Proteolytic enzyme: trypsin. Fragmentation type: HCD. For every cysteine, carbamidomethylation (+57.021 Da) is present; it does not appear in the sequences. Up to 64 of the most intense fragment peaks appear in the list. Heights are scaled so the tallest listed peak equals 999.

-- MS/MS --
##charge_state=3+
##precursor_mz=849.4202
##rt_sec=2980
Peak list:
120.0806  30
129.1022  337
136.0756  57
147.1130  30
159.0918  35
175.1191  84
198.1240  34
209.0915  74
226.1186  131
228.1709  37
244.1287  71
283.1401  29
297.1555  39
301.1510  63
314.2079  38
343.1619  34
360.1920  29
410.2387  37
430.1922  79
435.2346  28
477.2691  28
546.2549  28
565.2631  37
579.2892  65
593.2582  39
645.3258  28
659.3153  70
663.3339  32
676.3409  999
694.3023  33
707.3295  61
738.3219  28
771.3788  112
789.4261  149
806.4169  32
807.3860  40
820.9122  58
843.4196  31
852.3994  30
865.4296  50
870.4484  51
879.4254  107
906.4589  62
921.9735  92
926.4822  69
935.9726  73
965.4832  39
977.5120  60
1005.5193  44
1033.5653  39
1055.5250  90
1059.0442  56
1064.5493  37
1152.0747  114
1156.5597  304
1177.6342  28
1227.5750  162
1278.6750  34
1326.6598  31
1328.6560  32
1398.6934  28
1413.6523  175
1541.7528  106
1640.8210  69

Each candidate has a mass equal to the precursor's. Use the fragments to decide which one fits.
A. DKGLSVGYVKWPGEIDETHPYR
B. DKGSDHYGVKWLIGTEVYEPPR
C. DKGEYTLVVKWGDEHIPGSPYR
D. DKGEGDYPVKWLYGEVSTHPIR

C fits best.

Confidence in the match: 0.90
Ions assigned:
ion	m/z
Imm-Y	136.0756
Imm-W	159.0918
y1	175.1191
b2-H2O	226.1186
int. VK	228.1709
b2	244.1287
b3-H2O	283.1401
b3	301.1510
int. TLV	314.2079
b4	430.1922
y3	435.2346
int. YTLV	477.2691
a5	565.2631
y5	579.2892
b5	593.2582
y6-NH3	659.3153
y6	676.3409
b6	694.3023
y12 2+	707.3295
y13 2+	771.3788
y7	789.4261
b7	807.3860
y14 2+	820.9122
parent-H2O 3+	843.4196
y15 2+	870.4484
b15 2+	879.4254
b8	906.4589
y8	926.4822
b16 2+	935.9726
y17 2+	977.5120
b9	1005.5193
y9	1055.5250
y18 2+	1059.0442
y20 2+	1152.0747
y11	1227.5750
y12	1413.6523
y13	1541.7528
y14	1640.8210